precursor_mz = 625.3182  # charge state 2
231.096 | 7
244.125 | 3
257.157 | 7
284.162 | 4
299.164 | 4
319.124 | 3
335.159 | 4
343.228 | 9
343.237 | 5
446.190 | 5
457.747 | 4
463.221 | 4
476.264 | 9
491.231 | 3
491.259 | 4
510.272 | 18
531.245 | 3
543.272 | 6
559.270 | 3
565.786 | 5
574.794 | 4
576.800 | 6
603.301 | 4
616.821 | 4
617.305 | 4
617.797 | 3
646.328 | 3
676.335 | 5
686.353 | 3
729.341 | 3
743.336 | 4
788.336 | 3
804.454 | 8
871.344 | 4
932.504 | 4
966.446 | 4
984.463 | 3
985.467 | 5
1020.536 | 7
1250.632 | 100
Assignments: 231.10 -> b2+, 343.24 -> y3-H2O+, 446.19 -> b4+, 457.75 -> y8-H2O++, 476.26 -> y4+, 510.27 -> y9++, 565.79 -> y10-H2O++, 574.79 -> y10++, 804.45 -> y7+, 932.50 -> y8+, 984.46 -> b9-H2O+
Best candidate: TESQKAEDLTK (confidence 0.99)
PTMs: none
Formula: C51H88N14O22
Calculated monoisotopic mass: 1248.6198 Da
Mass error: +1.7 ppm
Share of listed intensity explained: 25%
Cleavages seen: 5 of 10
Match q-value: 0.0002
Protein match: methylmalonyl-CoA mutase (Fjoh_0014, A5FP21)
Position in protein: 18-28
Taxon: Flavobacterium johnsoniae

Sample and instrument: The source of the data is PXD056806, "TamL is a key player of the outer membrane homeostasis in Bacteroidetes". The sample analysed here came from Flavobacterium johnsoniae. Sample details: medium: CYE medium. The digestion used trypsin. Spectra from timsTOF Pro.